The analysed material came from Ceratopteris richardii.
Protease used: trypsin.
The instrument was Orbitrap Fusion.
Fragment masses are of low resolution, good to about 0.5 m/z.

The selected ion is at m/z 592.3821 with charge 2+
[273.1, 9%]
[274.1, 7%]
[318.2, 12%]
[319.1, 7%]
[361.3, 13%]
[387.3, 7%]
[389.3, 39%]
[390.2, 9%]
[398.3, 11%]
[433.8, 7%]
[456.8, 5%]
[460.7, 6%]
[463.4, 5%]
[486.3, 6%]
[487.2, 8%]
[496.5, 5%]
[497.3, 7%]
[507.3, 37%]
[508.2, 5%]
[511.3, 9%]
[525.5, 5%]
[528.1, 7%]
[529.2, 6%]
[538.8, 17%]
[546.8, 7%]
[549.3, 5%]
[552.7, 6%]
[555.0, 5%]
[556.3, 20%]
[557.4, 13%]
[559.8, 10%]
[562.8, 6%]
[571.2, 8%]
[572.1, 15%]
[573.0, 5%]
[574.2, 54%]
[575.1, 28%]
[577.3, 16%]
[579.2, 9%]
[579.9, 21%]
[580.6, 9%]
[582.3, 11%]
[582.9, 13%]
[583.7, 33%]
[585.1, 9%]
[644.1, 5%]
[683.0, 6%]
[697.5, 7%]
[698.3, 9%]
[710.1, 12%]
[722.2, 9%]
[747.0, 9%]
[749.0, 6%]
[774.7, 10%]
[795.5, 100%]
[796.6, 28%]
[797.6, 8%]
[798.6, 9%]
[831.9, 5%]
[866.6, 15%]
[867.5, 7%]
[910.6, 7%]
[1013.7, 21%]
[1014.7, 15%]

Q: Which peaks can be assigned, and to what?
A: 274.1: y2, 387.3: y3, 795.5: y7, 398.3: y7++, 866.6: y8, 433.8: y8++, 1013.7: y9, 507.3: y9++, 318.2: b3, 389.3: b4, 910.6: b9, 361.3: a4, 698.3: b7 or y6, 583.7: precursor-H2O++, 390.2: b4 isotope, 796.6: y7 isotope, 867.5: y8 isotope, 1014.7: y9 isotope

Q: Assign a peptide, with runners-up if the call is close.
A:
* GIFAPLVVLVR	high

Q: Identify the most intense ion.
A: m/z 795.5: y7, the last 7 residues (PLVVLVR), charge 1+.

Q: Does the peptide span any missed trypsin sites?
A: None.